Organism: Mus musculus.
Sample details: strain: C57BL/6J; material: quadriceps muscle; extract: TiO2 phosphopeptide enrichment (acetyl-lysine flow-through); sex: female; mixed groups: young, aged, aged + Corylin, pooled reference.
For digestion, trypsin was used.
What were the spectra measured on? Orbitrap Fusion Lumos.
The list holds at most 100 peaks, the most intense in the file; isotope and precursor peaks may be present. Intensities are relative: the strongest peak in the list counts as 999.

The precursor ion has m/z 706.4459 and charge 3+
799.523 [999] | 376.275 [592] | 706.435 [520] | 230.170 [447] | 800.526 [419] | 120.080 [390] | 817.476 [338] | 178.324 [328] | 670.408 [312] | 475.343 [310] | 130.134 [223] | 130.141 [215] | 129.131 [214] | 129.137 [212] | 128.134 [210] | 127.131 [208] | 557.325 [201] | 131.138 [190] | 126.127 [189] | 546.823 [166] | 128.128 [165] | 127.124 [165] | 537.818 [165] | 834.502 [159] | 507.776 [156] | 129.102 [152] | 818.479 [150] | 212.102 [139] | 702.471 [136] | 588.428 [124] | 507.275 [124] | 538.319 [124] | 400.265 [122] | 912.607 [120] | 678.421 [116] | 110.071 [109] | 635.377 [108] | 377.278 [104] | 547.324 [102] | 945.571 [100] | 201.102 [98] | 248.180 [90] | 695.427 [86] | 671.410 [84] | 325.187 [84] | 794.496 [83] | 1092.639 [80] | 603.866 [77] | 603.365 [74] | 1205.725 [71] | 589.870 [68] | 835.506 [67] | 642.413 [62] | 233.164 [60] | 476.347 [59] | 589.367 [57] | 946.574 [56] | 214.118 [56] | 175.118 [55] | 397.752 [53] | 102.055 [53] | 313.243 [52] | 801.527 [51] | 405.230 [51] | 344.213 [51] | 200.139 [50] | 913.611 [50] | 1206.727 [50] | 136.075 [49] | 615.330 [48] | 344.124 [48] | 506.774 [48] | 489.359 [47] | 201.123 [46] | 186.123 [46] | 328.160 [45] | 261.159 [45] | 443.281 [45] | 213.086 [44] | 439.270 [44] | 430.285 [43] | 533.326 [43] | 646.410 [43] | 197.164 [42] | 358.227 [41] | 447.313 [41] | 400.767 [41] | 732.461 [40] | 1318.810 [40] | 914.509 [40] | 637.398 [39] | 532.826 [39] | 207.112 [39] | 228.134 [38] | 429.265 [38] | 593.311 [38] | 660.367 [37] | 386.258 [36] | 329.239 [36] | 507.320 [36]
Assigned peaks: y5 at 799.523, y1 at 376.275, intact tag at 230.170, y5 13C at 800.526, imm F at 120.080, y2 at 475.343, reporter ion at 130.134, reporter ion at 130.141, reporter ion at 129.131, reporter ion at 129.137, reporter ion at 128.134, reporter ion at 127.131, reporter ion at 131.138, reporter ion at 126.127, b7 2+ at 546.823, reporter ion at 128.128, reporter ion at 127.124, b7-H2O 2+ at 537.818, y4 at 702.471, y3 at 588.428, b7-H2O 2+ 13C at 538.319, y5 2+ at 400.265, y6 at 912.607, y1 13C at 377.278, b7 2+ 13C at 547.324, b6 at 945.571, int IPN at 325.187, b7 at 1092.639, b8 2+ 13C at 603.866, b8 2+ at 603.365, b8 at 1205.725, y2 13C at 476.347, b6 13C at 946.574, b2 at 214.118, y5 13C2 at 801.527, y6 13C at 913.611, b8 13C at 1206.727, a2 at 186.123, b3 at 328.160, y5 2+ 13C at 400.767, int NIFK(+229.16) at 732.461, b9 at 1318.810
Likeliest peptide: NVNIFK(+229.16)FIIPNIVK(+229.16)
ID confidence: 99%
Mods: a TMT 6/10/11-plex tag on K6 and a TMT 6/10/11-plex tag on K14
Formula: C97[13C]8H171N21[15N]2O22
Calculated mass: 2116.3178 Da
Mass error: -0.9 ppm
Cleavages seen: 10 of 13
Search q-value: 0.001
Source protein: L-lactate dehydrogenase A chain (Ldha, P06151)
Measured neutral mass: 2116.316 Da